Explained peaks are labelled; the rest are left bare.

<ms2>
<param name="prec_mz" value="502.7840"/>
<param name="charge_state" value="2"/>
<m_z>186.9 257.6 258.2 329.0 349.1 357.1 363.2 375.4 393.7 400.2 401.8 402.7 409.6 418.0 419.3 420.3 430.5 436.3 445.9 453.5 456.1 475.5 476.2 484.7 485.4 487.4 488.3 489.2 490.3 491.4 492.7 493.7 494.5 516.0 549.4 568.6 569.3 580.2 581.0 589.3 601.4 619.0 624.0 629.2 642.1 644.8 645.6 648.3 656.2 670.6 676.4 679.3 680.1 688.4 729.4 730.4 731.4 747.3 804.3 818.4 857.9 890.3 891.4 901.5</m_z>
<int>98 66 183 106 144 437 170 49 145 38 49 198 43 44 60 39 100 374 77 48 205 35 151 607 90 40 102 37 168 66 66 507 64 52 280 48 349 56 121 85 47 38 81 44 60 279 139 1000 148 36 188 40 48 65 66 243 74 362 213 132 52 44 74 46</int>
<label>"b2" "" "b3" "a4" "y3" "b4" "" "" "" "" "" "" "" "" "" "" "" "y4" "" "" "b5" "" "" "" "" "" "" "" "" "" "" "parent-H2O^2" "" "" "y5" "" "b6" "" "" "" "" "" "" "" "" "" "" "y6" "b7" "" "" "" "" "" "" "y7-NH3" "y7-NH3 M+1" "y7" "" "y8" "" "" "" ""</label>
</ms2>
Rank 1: DAAVVLSTTK
Posterior probability: 99%
PTMs: none
Monoisotopic mass: 1003.5550 Da
Precursor mass error: -1.5 ppm
Intensity explained: 51%
Bonds covered: 6 of 9
Precursor neutral mass: 1003.553 Da
Order not shown by the fragments: D1-A2, T8-K10

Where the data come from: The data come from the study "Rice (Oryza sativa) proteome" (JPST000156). Sample from Oryza sativa. Digestion: trypsin. Source instrument: LTQ Orbitrap. Fragment tolerance: 0.5 m/z.